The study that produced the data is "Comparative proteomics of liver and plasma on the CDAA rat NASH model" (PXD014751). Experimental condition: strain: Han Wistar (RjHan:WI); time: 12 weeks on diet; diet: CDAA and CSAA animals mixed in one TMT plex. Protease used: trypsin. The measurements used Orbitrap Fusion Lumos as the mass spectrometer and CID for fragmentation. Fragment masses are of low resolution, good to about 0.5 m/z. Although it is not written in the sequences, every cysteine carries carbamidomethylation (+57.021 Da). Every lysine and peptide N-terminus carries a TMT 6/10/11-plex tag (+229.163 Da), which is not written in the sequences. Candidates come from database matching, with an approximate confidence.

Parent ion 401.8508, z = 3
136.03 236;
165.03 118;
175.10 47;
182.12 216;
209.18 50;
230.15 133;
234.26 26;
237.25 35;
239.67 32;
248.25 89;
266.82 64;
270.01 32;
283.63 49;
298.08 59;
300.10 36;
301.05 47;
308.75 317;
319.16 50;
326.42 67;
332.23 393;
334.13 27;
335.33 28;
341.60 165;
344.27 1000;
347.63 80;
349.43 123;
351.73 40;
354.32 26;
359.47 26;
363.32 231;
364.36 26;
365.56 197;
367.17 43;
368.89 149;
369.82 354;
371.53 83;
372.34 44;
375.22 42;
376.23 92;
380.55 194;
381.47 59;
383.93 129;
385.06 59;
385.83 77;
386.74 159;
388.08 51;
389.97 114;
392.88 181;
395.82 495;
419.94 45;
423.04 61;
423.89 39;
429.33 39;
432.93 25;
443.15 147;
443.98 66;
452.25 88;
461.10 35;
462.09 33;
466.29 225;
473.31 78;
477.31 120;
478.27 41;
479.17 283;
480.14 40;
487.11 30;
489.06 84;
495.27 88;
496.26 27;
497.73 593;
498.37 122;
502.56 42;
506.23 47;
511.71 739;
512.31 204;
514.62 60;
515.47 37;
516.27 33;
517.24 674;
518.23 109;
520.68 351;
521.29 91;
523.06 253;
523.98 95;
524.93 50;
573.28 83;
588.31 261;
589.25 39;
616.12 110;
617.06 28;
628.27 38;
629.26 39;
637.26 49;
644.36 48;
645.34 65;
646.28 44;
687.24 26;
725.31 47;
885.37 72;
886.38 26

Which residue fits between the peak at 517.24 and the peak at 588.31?
A residue mass of 71.04, that of alanine (A), matches the observed gap of 71.07.

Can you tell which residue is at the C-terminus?
Tyrosine, symbol Y.

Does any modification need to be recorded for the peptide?
No, there is none to report.

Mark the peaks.
182.12: y1 +Y, 319.16: y2 +H, 479.17: y3 +C, 616.12: y4 +H, 308.75: y4^2, 687.24: y5 +A, 344.27: y5^2, 452.25: y7^2 +SE, 517.24: b3 +ASE, 588.31: b4 +A, 725.31: b5 +H, 363.32: b5^2, 511.71: b7^2 +CH, 341.60: b7^3, 443.15: b6^2 or y7-H2O^2, 395.82: precursor-H2O^3, 136.03: immonium Y, 480.14: y3 13C, 518.23: b3 13C, 589.25: b4 13C, 617.06: y4 13C

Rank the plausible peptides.
ASEAHCHY
Conf.: 99%

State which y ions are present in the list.
y1, y2, y3, y4, y5 and y7.

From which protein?
Peroxisomal acyl-coenzyme A oxidase 1 (Acox1, P07872), residues 526 to 533.